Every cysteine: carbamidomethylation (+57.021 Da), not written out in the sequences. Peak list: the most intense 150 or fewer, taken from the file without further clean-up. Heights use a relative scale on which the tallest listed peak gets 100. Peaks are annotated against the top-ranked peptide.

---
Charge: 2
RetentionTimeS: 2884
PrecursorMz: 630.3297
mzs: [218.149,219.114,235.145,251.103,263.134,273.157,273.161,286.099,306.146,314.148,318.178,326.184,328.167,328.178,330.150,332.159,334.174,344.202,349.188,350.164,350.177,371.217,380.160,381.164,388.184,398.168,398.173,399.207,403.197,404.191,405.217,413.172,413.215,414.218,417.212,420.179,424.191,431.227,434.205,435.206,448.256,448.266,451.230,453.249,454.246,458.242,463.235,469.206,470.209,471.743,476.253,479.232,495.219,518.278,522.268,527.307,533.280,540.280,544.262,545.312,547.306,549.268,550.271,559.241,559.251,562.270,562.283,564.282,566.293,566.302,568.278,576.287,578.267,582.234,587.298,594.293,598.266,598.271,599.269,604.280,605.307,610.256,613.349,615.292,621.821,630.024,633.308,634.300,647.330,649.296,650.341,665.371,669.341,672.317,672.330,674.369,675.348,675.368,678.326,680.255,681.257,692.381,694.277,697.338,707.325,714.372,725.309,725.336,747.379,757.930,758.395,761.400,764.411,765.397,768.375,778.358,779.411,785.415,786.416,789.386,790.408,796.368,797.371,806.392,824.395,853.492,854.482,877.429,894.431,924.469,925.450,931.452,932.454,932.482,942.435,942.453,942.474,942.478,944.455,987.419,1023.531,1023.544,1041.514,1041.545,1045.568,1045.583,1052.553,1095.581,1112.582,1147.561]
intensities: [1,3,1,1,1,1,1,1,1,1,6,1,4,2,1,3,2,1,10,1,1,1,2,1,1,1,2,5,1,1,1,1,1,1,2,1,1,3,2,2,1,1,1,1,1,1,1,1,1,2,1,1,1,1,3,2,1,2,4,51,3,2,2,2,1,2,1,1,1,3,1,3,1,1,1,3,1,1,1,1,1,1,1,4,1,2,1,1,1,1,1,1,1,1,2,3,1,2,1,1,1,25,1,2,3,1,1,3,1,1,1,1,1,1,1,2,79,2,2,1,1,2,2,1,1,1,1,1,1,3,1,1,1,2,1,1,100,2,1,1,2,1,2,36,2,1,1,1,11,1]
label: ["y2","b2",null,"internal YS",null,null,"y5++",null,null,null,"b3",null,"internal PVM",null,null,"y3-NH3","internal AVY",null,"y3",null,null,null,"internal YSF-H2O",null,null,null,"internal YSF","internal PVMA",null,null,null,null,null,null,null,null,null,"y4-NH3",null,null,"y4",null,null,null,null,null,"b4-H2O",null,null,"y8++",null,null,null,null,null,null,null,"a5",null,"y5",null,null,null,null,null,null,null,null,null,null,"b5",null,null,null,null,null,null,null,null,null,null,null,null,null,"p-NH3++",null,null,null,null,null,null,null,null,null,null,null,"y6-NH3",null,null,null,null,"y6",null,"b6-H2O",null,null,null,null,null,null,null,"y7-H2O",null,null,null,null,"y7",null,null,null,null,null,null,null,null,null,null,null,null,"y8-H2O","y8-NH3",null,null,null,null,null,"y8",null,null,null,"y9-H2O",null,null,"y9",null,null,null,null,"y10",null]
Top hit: FAVYSFPVMAK [99%]
Modified residues: none | Elemental formula: C62H90N12O14S | Calculated monoisotopic mass: 1258.6420 Da | Explained intensity: 70% | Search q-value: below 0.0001 | Order not shown by the fragments: A10-K11

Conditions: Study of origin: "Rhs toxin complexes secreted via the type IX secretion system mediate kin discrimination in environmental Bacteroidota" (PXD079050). This sample is of Chryseobacterium nematophagum origin. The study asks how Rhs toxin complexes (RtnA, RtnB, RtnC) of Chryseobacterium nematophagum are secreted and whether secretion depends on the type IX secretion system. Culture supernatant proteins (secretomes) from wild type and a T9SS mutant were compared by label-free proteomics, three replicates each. Cleavage enzyme: trypsin. Recorded on timsTOF HT.